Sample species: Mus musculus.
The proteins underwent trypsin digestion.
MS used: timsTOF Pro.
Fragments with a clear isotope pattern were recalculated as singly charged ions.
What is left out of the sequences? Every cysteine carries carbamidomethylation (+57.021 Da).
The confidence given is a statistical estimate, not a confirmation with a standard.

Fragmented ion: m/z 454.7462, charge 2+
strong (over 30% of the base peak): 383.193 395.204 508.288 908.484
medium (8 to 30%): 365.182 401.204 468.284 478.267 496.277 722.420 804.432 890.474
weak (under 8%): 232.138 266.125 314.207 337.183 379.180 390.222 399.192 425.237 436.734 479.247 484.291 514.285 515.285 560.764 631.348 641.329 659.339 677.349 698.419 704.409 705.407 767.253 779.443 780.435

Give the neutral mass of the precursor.
Neutral mass = 2 × (m/z − 1.00728) = 907.478 Da.

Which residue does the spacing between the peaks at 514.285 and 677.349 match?
For a gap of 163.064, the match is tyrosine (Y), with residue mass 163.063.

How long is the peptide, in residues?
The peptide has 7 residues.

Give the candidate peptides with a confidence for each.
{"EGK(+86.04)LYGR": 0.90}

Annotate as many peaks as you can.
232.14: y2
383.19: b3-H2O
390.22: y6++
395.20: y3
401.20: b3
496.28: b4-H2O
508.29: y4
514.29: b4
659.34: b5-H2O
677.35: b5
722.42: y5
779.44: y6
908.48: p

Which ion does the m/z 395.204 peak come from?
Peak at m/z 395.204, assigned y3: the last 3 residues (YGR), charge 1+.

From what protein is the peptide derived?
Cytosolic non-specific dipeptidase (Cndp2, Q9D1A2), residues 122 to 128.

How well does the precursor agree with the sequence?
Theoretical m/z = 454.7454, thus error = +1.7 ppm.